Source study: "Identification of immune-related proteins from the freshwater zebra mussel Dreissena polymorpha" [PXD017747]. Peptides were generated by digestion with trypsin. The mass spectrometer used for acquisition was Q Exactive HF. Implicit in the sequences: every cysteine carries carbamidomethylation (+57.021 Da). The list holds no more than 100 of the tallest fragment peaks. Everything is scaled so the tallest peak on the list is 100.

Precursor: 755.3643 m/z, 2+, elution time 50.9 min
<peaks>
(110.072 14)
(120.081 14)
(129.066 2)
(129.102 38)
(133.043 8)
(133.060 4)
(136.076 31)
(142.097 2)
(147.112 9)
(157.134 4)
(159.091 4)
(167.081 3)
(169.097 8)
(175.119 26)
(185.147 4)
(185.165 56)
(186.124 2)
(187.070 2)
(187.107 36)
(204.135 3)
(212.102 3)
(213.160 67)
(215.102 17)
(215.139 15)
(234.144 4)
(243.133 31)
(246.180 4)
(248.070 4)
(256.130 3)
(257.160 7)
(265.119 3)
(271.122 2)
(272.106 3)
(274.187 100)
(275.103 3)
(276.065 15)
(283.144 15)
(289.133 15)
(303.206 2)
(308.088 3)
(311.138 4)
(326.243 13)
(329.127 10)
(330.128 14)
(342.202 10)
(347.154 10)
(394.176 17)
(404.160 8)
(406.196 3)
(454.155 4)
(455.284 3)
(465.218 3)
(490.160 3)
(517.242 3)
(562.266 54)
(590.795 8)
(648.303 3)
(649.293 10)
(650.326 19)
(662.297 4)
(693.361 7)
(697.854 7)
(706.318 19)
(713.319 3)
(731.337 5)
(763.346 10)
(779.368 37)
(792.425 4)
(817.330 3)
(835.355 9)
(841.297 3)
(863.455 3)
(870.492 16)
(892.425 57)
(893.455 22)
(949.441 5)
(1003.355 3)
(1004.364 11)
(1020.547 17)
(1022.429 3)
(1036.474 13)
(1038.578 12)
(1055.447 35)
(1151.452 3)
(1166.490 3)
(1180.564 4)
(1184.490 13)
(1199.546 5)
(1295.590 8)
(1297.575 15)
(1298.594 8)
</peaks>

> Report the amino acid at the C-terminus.
K, lysine.

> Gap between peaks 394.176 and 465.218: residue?
The distance between the peaks is 71.042, which fits the residue mass of alanine (A), 71.037.

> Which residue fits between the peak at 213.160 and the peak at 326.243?
Delta = 113.083; match: leucine or isoleucine (L/I) (residue mass 113.084).

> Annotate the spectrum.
{"y(1)": 147.112, "y(2)": 234.144, "y(3)": 394.176, "y(4)": 465.218, "y(5)": 562.266, "y(6)": 649.293, "y(7)": 706.318, "y(8)": 835.355, "y(10)": 1055.447, "y(11)": 1184.490, "y(12)": 1297.575, "b(2)": 213.160, "b(3)": 326.243, "b(4)": 455.284, "y(1)-H2O": 129.102, "y(11)-H2O": 1166.490, "a(2)": 185.165, "internal SPA": 256.130, "internal PAC": 329.127, "internal VLE": 342.202, "internal LEY": 406.196, "immonium C(cam)": 133.043, "immonium Y": 136.076}

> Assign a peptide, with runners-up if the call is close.
LVLEYGEGSPACSK
Match confidence: 0.99
Probable co-eluting peptide: DVDCKIENFDVR/2 at m/z 755.35, with y(1) 175.119, b(2) 215.102, y(2) 274.187, b(3) 330.128, b(4) 490.160, y(5) 650.326, b(6) 731.337, y(6) 779.368, y(8) 1020.547